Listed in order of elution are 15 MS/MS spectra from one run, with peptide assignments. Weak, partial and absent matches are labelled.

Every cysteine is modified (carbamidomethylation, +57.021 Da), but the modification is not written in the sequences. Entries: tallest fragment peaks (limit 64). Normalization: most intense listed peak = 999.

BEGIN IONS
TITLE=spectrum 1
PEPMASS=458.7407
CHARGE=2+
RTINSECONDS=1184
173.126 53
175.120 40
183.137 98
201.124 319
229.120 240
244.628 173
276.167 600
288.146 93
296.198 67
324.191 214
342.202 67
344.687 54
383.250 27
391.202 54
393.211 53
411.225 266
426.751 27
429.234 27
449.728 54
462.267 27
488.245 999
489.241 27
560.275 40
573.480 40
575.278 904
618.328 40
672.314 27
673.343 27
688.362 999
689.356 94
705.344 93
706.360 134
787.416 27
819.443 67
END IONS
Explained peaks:
  175.120 y1+ +R
  276.167 y2+ +T
  488.245 y4+ +PD
  244.628 y4++
  575.278 y5+ +S
  288.146 y5++
  688.362 y6+ +I
  344.687 y6++
  229.120 b2+ +EV
  342.202 b3+ +I
  429.234 b4+ +S
  324.191 b3-H2O+
  411.225 b4-H2O+
  201.124 a2+
  449.728 precursor-H2O++
Putative peptide: EVISPDTR, secure

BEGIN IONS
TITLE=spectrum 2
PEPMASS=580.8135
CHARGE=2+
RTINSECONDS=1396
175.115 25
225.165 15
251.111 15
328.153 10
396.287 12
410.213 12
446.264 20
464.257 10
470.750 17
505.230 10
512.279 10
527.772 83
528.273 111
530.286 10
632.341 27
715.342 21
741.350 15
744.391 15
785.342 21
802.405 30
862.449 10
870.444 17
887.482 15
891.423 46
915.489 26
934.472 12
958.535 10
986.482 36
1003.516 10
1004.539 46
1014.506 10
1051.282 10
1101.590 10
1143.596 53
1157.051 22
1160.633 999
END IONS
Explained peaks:
  175.115 y1+ +R
  446.264 y4+ +SLA
  632.341 y6+ +GE
  891.423 y8+ +CV
  1004.539 y9+ +I
  715.342 b6+
  915.489 b8+ +SL
  986.482 b9+ +A
  785.342 b7-NH3+
Putative peptide: RICVGESLAR, probable

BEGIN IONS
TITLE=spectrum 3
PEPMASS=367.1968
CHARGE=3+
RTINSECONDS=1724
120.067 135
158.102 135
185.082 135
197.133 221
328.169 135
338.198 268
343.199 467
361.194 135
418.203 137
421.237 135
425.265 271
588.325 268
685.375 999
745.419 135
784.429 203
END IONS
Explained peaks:
  425.265 y3+ +HIR
  588.325 y4+ +Y
  685.375 y5+ +P
  343.199 y5++
  361.194 precursor-H2O+++
  328.169 int PMV
Putative peptide: SPMVPYHIR, probable

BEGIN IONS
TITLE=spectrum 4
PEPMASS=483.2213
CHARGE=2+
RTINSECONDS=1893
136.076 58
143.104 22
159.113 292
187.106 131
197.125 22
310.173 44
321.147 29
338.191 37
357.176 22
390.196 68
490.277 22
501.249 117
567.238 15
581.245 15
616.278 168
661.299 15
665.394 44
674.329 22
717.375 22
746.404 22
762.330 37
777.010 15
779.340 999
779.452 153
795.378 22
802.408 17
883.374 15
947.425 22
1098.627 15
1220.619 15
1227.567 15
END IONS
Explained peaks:
  501.249 y3+ +YYR
  616.278 y4+ +D
  779.340 y5+ +Y
  187.106 b2+ +SV
  159.113 a2+
  136.076 Y immonium
Putative peptide: SVYDYYR, probable

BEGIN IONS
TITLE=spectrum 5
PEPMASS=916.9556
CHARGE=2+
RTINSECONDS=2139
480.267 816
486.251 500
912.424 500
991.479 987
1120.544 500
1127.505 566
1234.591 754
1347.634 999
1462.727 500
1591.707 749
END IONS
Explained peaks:
  991.479 y9+
  1120.544 y10+ +E
  1234.591 y11+ +N
  1347.634 y12+ +I
  1591.707 y14+ +ED
  486.251 b4+
  912.424 b8-NH3+
Putative peptide: KLEDINESPTPEGFTR, probable

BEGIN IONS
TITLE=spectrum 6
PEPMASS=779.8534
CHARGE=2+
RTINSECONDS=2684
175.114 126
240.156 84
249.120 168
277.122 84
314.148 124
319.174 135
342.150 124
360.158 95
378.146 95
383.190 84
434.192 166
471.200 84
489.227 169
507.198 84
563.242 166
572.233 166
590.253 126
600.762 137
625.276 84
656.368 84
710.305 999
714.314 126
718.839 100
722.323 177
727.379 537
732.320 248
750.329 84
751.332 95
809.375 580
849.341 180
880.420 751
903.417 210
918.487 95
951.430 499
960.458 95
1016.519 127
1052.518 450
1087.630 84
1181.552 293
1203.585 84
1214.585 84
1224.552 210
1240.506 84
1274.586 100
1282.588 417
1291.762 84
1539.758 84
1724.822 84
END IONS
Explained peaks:
  319.174 y3+ +GSR
  434.192 y4+ +D
  563.242 y5+ +E
  710.305 y6+ +F
  809.375 y7+ +V
  880.420 y8+ +A
  1052.518 y10+ +TA
  1181.552 y11+ +E
  1282.588 y12+ +T
  277.122 b2+ +EF
  750.329 b7+
  360.158 b3-H2O+
  590.253 b5-H2O+
  732.320 b7-H2O+
  249.120 a2+
Putative peptide: EFTETAAVFEDGSR, secure

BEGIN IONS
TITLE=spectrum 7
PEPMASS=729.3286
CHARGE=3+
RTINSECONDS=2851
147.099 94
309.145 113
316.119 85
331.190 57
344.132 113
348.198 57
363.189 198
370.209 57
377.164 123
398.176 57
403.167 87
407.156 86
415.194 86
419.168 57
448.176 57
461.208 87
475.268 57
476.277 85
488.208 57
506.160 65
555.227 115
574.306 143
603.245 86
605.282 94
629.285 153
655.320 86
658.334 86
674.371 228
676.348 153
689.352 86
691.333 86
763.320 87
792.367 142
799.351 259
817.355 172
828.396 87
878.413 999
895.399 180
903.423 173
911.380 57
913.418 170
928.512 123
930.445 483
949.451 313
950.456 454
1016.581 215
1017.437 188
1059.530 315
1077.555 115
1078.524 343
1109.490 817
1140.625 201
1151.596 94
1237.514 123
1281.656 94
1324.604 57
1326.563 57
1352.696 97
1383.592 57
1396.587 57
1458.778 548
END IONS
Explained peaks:
  363.189 y3+ +SEK
  476.277 y4+ +I
  676.348 y6+ +AE
  878.413 y8+ +SD
  949.451 y9+ +A
  1109.490 y10+ +C
  817.355 b7+
  930.445 b8+ +L
  1237.514 b10+ +FC
  658.334 y6-H2O+
  377.164 b3-H2O+
  799.351 b7-H2O+
  913.418 b8-NH3+
Putative peptide: QEHTFSSLFCASDAEISEK, probable

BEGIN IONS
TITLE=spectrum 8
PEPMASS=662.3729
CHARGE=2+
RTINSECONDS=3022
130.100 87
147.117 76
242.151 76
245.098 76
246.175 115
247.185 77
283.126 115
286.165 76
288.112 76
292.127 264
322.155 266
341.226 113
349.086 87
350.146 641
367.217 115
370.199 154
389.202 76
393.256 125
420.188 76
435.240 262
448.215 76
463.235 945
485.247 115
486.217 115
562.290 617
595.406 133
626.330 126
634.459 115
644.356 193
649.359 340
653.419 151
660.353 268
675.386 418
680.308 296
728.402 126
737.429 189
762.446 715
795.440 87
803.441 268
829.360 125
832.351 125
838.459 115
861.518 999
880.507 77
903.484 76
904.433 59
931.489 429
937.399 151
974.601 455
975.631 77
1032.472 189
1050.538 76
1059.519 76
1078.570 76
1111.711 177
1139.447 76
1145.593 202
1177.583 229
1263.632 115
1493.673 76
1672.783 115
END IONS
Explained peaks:
  393.256 y3+ +FVK
  649.359 y5+ +QQ
  762.446 y6+ +L
  861.518 y7+ +V
  974.601 y8+ +L
  350.146 b3+ +[-17.0265]-QTH
  463.235 b4+ +L
  562.290 b5+ +V
  675.386 b6+ +L
  803.441 b7+ +Q
  931.489 b8+ +Q
  1078.570 b9+ +F
  322.155 a3+
  242.151 int LQ
Putative peptide: [-17.0265]-QTHLVLQQFVK, secure

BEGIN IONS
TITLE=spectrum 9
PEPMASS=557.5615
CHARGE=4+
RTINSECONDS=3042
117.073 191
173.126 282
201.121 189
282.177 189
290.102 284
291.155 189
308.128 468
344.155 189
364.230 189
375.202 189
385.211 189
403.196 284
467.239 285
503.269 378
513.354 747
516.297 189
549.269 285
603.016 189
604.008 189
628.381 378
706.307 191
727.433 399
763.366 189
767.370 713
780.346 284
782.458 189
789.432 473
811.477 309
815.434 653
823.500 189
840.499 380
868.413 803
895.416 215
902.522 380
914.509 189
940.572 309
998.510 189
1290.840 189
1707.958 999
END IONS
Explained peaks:
  513.354 y4+
  628.381 y5+ +D
  364.230 y6++ +V
  782.458 y14++
  1707.958 y16+ +SG
  603.016 y17+++ +V
  308.128 b3+ +GYS
  823.500 y7-NH3+
  403.196 b4-H2O+
Putative peptide: GYSLVSGGTDTHLVLVDLRPK, probable

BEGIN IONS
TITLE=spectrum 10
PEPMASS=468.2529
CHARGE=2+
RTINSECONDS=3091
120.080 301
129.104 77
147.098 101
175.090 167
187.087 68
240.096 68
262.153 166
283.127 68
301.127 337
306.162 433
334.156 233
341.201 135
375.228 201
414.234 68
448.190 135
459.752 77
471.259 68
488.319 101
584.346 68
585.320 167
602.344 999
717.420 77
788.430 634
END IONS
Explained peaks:
  375.228 y3+ +LDK
  602.344 y5+ +NI
  788.430 y6+ +W
  334.156 b2+ +FW
  448.190 b3+ +N
  584.346 y5-H2O+
  585.320 y5-NH3+
  306.162 a2+
  301.127 int WN
  120.080 F immonium
Putative peptide: FWNILDK, probable

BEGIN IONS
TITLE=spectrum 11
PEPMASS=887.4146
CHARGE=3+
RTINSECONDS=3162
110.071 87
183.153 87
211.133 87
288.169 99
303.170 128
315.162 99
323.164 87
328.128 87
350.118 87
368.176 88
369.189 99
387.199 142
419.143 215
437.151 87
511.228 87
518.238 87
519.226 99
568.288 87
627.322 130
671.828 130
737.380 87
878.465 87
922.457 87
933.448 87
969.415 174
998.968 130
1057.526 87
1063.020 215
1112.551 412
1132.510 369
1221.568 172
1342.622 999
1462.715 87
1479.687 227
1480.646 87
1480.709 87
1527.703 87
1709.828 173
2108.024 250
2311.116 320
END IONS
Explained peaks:
  969.415 y8+
  1132.510 y9+ +Y
  1342.622 y11+ +PI
  671.828 y11++
  1479.687 y12+ +H
  1709.828 y14+ +VM
  998.968 y17++ +SSL
  1063.020 y18++ +Q
  1112.551 y19++ +V
  2311.116 y20+ +S
  1221.568 y21++ +M
  350.118 b3+ +SMM
  437.151 b4+ +S
  419.143 b4-H2O+
  368.176 int VMH
  110.071 H immonium
Putative peptide: SMMSVQSSLVMHPIYTYGSEEQR, probable

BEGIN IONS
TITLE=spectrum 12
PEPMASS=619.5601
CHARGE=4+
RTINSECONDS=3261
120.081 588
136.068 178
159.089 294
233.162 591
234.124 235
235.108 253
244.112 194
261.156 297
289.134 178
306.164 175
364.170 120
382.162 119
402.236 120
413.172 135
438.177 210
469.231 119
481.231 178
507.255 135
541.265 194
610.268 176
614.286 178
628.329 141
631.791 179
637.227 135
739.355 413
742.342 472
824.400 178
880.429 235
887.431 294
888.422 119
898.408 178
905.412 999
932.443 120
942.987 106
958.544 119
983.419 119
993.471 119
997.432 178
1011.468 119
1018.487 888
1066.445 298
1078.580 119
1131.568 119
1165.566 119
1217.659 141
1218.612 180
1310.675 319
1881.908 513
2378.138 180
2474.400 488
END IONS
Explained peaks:
  614.286 y5+
  742.342 y6+ +Q
  905.412 y7+ +Y
  1018.487 y8+ +I
  1131.568 y9+ +I
  1218.612 y10+ +S
  824.400 y14++
  1881.908 y16+ +PH
  261.156 b2+ +FL
  932.443 y16-H2O++
  233.162 a2+
  120.081 F immonium
  159.089 W immonium
Putative peptide: FLWFPHSENVSIIYQDHTNK, probable

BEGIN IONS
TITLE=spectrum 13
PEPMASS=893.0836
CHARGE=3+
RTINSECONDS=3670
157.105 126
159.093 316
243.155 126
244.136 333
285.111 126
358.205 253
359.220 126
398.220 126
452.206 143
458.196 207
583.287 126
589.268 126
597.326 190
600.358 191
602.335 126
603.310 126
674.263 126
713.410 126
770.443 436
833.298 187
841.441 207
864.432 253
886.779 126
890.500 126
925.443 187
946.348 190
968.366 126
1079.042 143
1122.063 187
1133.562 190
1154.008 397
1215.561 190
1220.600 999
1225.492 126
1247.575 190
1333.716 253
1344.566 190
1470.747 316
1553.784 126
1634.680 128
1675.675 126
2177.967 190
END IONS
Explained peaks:
  358.205 y3+ +NPK
  713.410 y6+ +ILE
  770.443 y7+ +G
  1133.562 y10+ +YEA
  1220.600 y11+ +S
  1333.716 y12+ +I
  1470.747 y13+ +H
  1154.008 y20++
  458.196 b4+
  833.298 b7+ +MDE
  1553.784 y14-CH4SO+
  159.093 W immonium
Putative peptide: SPWSMDENLM[+15.9949]HISYEAGILENPK, uncertain or SPWSM[+15.9949]DENLMHISYEAGILENPK, outside chance
The site of the modification is ambiguous.

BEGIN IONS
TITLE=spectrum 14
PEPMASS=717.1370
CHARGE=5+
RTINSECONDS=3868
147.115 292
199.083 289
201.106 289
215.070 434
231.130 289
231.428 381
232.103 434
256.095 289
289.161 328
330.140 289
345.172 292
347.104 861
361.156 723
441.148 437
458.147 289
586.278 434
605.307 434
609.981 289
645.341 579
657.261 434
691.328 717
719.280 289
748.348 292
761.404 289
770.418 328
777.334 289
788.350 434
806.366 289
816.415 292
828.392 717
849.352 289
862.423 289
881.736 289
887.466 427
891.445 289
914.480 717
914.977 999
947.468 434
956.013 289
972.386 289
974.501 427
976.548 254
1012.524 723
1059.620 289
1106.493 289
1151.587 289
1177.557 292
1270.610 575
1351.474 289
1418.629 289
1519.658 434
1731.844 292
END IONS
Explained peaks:
  289.161 y2+ +NR
  691.328 y5+ +HQH
  828.392 y6+ +H
  1012.524 y8+ +AL
  1270.610 y10+ +EE
  816.415 y13++ +LTF
  914.480 y15++ +PV
  609.981 y15+++
  788.350 b6+
  657.261 b5-H2O+
  347.104 int DAC
  361.156 int CVT
  914.977 y15++ isotope
Putative peptide: AEWCQIFDGTDACVTPVLTFEEALHHQHNR, probable

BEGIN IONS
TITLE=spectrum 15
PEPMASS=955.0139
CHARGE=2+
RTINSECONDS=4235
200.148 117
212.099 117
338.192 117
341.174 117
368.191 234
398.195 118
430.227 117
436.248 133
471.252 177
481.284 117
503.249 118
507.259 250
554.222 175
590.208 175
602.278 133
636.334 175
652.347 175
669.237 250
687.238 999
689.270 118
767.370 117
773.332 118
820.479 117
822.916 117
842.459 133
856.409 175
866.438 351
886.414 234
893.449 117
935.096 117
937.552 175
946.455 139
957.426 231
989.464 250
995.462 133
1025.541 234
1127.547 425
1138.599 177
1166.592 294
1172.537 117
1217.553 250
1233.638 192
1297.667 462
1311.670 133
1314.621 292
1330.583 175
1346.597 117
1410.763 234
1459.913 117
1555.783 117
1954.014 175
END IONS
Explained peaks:
  773.332 y6+
  886.414 y7+ +L
  1127.547 y10+ +GLA
  1297.667 y12+ +GL
  1410.763 y13+ +L
  893.449 y8-CH4SO+
  368.191 b4-H2O+
  481.284 b5-H2O+
Putative peptide: NLGTLLGLGLALNSSM[+15.9949]YR, probable

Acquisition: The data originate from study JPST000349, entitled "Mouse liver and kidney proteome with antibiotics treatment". Origin (species): Mus musculus. The digest was prepared with trypsin. The mass spectrometer was TripleTOF 5600.